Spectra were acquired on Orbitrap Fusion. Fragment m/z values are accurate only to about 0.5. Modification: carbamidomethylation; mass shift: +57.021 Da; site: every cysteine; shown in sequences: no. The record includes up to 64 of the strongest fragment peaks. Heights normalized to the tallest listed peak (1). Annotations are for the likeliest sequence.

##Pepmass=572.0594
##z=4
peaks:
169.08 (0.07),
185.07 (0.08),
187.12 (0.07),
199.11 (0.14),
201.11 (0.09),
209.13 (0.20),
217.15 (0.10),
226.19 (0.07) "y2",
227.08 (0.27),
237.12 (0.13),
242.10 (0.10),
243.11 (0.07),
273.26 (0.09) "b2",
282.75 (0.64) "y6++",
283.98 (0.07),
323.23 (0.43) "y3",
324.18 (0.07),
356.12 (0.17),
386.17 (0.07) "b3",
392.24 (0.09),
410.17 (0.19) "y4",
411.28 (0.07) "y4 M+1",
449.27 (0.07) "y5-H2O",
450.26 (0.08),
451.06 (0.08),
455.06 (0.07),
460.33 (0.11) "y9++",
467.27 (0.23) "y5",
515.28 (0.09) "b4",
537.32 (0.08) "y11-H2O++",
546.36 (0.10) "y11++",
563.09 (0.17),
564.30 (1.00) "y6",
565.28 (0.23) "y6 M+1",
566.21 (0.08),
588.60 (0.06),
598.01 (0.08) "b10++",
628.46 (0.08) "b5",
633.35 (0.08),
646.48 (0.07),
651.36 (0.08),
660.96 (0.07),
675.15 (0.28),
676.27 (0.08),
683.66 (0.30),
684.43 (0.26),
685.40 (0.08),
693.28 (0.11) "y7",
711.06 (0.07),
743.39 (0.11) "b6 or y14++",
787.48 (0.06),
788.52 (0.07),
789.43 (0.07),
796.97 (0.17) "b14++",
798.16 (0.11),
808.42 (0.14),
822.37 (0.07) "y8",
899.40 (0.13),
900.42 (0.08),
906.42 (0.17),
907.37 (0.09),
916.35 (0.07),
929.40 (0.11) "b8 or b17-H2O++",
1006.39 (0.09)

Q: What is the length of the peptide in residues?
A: 21 residues long.

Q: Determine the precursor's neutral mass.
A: The neutral mass is 2284.208 Da, from (m/z − 1.00728) × 4.

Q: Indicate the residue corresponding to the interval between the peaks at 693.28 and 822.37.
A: Subtraction gives 129.09, which matches the residue mass of glutamate (E) (129.04).

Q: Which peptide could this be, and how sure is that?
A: K[Label:13C(6)15N(2)]K[Label:13C(6)15N(2)]LELDGEK[Label:13C(6)15N(2)]ETAPEEPGSPAK[Label:13C(6)15N(2)]
Est. probability: 0.99